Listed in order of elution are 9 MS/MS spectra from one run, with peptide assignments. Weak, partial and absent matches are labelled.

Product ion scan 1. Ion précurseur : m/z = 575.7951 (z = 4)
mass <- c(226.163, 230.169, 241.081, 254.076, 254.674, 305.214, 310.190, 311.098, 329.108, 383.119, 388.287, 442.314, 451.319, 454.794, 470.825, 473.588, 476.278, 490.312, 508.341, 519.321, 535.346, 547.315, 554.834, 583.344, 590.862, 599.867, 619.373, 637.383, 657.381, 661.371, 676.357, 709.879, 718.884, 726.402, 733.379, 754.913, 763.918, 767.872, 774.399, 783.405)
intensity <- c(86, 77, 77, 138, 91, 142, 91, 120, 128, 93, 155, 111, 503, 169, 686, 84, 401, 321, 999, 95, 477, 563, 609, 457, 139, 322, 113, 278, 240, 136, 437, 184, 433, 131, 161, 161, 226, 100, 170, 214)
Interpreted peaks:
ion	m/z
y(1) +K(tmtpro)	451.319
y(1)^2	226.163
y(2) +G	508.341
y(2)^2	254.674
y(3) +E	637.383
b(3)^2 +(tmtpro)-K(tmtpro)GN	454.794
b(4)^2 +A	490.312
b(5)^2 +E	554.834
b(6)^2 +G	583.344
b(9)^2 +SS(ph)D	767.872
y(3)-H2O	619.373
y(3)-H2O^2	310.190
b(8)-H3PO4^2	661.371
b(9)-H3PO4^2	718.884
b(10)-H3PO4^2	783.405
whole tag	305.214
Hits: {"(tmtpro)-K(tmtpro)GNAEGSS(ph)DEEGK(tmtpro)": "60%", "(tmtpro)-K(tmtpro)GNAEGS(ph)SDEEGK(tmtpro)": "40%"}

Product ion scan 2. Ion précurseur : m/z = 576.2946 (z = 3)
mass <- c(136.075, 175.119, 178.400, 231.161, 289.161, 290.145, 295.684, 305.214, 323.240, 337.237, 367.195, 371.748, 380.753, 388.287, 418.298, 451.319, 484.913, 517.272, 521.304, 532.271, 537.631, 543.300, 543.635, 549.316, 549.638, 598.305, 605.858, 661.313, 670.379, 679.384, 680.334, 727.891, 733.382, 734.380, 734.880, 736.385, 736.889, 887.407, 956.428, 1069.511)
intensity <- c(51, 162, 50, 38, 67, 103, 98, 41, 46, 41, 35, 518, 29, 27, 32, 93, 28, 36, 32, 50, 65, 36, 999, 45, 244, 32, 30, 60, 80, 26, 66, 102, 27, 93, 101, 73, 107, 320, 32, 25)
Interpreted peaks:
ion	m/z
y(1) +R	175.119
y(2) +D	290.145
y(4) +LE	532.271
y(5) +E	661.313
y(7) +PE	887.407
b(1)^2 +(tmtpro)-R	231.161
b(3)^2 +VL	337.237
b(7)^2	598.305
y(8)-H3PO4	956.428
y(9)-H3PO4	1069.511
b(4)-H3PO4^2	371.748
b(7)-H3PO4^2	549.316
b(8)-H3PO4^2	605.858
b(9)-H3PO4^2	670.379
b(10)-H3PO4^2	727.891
prec-H3PO4^3	543.635
whole tag	305.214
Hits: {"(tmtpro)-RVLS(ph)PEELEDR": "99%"}
Precursor error: -0.2 ppm; Bonds covered: 7 of 10

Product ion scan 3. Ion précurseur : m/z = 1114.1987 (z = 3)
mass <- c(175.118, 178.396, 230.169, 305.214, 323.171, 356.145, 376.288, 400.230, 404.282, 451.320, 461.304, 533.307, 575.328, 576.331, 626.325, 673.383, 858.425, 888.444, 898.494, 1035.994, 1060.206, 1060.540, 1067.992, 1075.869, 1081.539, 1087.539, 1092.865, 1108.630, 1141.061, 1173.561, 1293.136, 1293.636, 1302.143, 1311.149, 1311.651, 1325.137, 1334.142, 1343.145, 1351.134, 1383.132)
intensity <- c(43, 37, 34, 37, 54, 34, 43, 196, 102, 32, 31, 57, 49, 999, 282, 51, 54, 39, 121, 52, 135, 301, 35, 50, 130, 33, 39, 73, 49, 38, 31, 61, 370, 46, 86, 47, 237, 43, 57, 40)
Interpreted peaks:
ion	m/z
y(1) +R	175.118
y(3) +PQ	400.230
y(5) +PE	626.325
y(24)^2	1383.132
b(1) +(tmtpro)-V	404.282
b(2) +G	461.304
b(3) +D	576.331
b(4) +P	673.383
b(6) +PQ	898.494
b(8) +PL	1108.630
y(19)-H3PO4^2	1067.992
y(24)-H3PO4^2	1334.142
y(24)-CH4SO^2	1351.134
a(1)	376.288
prec-H3PO4^3	1081.539
prec-CH4SO^3	1092.865
int. PPQ	323.171
int. PEE	356.145
int. PPQPL	533.307
whole tag	305.214
Hits: {"(tmtpro)-VGDPPQPLPEEPM(ox)EVQGAERAS(ph)PEPQR": "90%"}
Precursor error: -0.7 ppm; Bonds covered: 9 of 26

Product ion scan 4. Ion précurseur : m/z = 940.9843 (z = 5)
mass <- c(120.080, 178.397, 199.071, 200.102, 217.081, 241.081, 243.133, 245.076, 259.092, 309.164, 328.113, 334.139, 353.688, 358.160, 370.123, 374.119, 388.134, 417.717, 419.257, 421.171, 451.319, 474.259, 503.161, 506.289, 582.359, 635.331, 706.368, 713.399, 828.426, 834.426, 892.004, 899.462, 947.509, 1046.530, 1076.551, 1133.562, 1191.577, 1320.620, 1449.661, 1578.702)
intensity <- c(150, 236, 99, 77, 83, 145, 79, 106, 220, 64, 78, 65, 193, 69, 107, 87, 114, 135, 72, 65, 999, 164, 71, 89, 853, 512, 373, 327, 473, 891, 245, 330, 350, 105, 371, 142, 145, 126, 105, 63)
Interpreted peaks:
ion	m/z
y(1) +K(tmtpro)	451.319
y(2) +M	582.359
y(3) +M	713.399
y(4) +D	828.426
y(5) +A	899.462
y(6) +F	1046.530
y(7) +S	1133.562
b(1) +(tmtpro)-N	419.257
b(2) +S	506.289
b(3) +E	635.331
b(4) +A	706.368
b(5) +Q	834.426
b(6) +L	947.509
b(7) +E	1076.551
b(8) +D	1191.577
b(9) +E	1320.620
b(10) +E	1449.661
b(11) +E	1578.702
int. SE-H2O	199.071
int. AQ	200.102
int. SE	217.081
int. EE-H2O	241.081
int. LE	243.133
int. ED	245.076
int. EE	259.092
int. FAD	334.139
int. LED	358.160
int. EEE-H2O	370.123
int. EDE	374.119
int. EEE	388.134
int. SFAD	421.171
int. EDEE	503.161
immonium F	120.080
Hits: {"(tmtpro)-NSEAQLEDEEEEEEDGLSEEC(cam)EEEES(ph)ESFADMMK(tmtpro)": "55%", "(tmtpro)-NSEAQLEDEEEEEEDGLS(ph)EEC(cam)EEEESESFADMMK(tmtpro)": "40%"}

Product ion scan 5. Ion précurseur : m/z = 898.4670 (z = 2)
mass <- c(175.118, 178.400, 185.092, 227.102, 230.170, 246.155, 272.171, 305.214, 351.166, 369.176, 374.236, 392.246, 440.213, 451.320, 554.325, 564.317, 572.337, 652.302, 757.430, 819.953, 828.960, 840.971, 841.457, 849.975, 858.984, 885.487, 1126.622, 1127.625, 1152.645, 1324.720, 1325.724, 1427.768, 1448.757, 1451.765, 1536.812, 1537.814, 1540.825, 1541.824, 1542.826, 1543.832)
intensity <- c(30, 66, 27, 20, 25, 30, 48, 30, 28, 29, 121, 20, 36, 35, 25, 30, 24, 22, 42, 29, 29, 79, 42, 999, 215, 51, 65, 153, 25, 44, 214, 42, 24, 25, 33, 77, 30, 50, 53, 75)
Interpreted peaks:
ion	m/z
y(1) +R	175.118
y(2) +A	246.155
y(10)	1126.622
y(12) +PT	1324.720
b(3)-H3PO4	572.337
b(3)-H2O	652.302
whole tag	305.214
Hits: {"(tmtpro)-S(ph)PTPPLFSLPEAR": "90%"}
Precursor error: -2.6 ppm; Bonds covered: 4 of 12

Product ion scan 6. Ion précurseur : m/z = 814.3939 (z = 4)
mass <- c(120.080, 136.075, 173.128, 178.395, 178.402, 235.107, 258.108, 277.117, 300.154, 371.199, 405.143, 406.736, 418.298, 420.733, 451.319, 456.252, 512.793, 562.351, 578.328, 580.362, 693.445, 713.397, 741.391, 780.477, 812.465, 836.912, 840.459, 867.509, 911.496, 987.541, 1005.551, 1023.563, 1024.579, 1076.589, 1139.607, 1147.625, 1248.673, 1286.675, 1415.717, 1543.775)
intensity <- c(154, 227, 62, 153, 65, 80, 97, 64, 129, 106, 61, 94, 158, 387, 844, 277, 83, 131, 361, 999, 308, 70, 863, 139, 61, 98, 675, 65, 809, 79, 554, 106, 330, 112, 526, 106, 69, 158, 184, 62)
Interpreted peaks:
ion	m/z
y(1) +K(tmtpro)	451.319
y(2) +E	580.362
y(3) +L	693.445
y(4) +S	780.477
y(5) +S	867.509
b(1) +(tmtpro)-L	418.298
b(2) +C(cam)	578.328
b(3) +Y	741.391
b(4) +V	840.459
b(5) +A	911.496
b(6) +L	1024.579
b(7) +D	1139.607
b(8) +F	1286.675
b(9) +E	1415.717
b(10) +Q	1543.775
y(2)-H2O	562.351
y(7)-H3PO4	1023.563
a(3)	713.397
a(4)	812.465
int. EQ	258.108
int. FE	277.117
int. ALD	300.154
int. QEM(ox)	405.143
immonium F	120.080
immonium Y	136.075
Hits: {"(tmtpro)-LC(cam)YVALDFEQEM(ox)ATAAS(ph)SSSLEK(tmtpro)": "45%", "(tmtpro)-LC(cam)YVALDFEQEM(ox)ATAASS(ph)SSLEK(tmtpro)": "45%"}

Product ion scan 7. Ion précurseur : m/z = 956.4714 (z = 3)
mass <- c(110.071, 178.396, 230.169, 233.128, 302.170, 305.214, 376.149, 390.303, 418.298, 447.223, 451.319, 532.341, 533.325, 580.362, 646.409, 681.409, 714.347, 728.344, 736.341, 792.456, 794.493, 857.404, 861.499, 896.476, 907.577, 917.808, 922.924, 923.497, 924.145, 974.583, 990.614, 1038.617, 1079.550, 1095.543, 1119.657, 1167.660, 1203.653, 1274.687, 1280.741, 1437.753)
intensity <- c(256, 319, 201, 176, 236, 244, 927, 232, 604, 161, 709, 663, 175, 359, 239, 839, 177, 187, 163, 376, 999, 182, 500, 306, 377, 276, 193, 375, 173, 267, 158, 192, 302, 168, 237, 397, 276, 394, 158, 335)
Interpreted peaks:
ion	m/z
y(1) +K(tmtpro)	451.319
y(2) +E	580.362
y(3) +T	681.409
y(4) +L	794.493
y(5) +I	907.577
y(6) +M	1038.617
y(7) +E	1167.660
y(8) +I	1280.741
b(1) +(tmtpro)-I	418.298
b(2) +N	532.341
b(4) +PY	792.456
b(7)-H3PO4	1095.543
a(1)	390.303
immonium H	110.071
whole tag	305.214
Hits: {"(tmtpro)-INPYM(ox)SS(ph)PC(cam)HIEMILTEK(tmtpro)": "50%", "(tmtpro)-INPYM(ox)S(ph)SPC(cam)HIEMILTEK(tmtpro)": "45%"}

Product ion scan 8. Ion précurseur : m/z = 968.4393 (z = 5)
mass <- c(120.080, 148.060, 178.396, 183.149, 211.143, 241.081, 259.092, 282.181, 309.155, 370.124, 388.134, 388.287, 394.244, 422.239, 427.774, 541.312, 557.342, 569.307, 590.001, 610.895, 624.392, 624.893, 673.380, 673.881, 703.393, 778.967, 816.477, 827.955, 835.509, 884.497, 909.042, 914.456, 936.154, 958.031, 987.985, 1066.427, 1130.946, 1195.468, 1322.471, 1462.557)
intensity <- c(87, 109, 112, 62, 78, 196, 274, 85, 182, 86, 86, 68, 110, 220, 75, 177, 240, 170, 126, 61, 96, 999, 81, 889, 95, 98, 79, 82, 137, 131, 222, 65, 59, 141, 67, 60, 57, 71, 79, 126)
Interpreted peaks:
ion	m/z
y(1) +E	148.060
y(24)^2	1462.557
b(5)	914.456
b(6)^2 +K(tmtpro)	673.881
b(9)^2 +PPN	827.955
b(10)^2 +L	884.497
b(11)^2 +F	958.031
y(2)-H2O	259.092
y(3)-H2O	388.134
b(4)-H3PO4	703.393
b(5)-H3PO4	816.477
b(6)-H3PO4^2	624.893
b(9)-H3PO4^2	778.967
b(10)-H3PO4^2	835.509
b(11)-H3PO4^2	909.042
int. PL-CO	183.149
int. PL	211.143
int. PLA	282.181
int. PPN	309.155
int. PPNL	422.239
int. PPNLF	569.307
immonium F	120.080
Hits: {"(tmtpro)-SIS(ph)EIK(tmtpro)PPNLFPLAPQEITHC(cam)HDEDDDEEEEEEEE": "35%", "(tmtpro)-S(ph)ISEIK(tmtpro)PPNLFPLAPQEITHC(cam)HDEDDDEEEEEEEE": "25%"}

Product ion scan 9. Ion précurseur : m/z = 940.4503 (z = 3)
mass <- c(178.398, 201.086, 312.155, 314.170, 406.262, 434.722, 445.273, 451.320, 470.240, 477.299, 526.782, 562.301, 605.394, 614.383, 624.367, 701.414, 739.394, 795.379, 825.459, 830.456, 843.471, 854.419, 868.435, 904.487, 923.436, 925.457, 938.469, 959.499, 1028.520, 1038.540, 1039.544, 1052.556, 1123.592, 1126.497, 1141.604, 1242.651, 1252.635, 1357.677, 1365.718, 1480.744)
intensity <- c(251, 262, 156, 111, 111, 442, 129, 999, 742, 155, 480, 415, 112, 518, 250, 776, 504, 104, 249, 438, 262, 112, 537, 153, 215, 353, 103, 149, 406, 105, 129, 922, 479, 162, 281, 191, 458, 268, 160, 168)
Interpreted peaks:
ion	m/z
y(1) +K(tmtpro)	451.320
y(2) +Y	614.383
y(3) +S	701.414
b(1) +(tmtpro)-T	406.262
b(2) +A	477.299
b(3) +F	624.367
b(4) +D	739.394
b(5) +D	854.419
b(6) +A	925.457
b(7) +I	1038.540
int. IAE	314.170
b(7) isotope	1039.544
Hits: {"(tmtpro)-TAFDDAIAELDT(ph)LNEDSYK(tmtpro)": "85%"}
Precursor error: -5.5 ppm; Bonds covered: 10 of 18

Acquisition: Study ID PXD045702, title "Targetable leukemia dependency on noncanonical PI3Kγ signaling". Sample source (organism): Homo sapiens. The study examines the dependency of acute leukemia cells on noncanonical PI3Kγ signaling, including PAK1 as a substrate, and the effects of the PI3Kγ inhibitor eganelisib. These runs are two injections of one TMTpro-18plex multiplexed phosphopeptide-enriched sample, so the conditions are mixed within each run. Conditions of this sample: extract: phosphopeptide enrichment (Fe-NTA). The peptides come from proteins digested with trypsin. MS instrument: Orbitrap Fusion Lumos | fragmentation: HCD.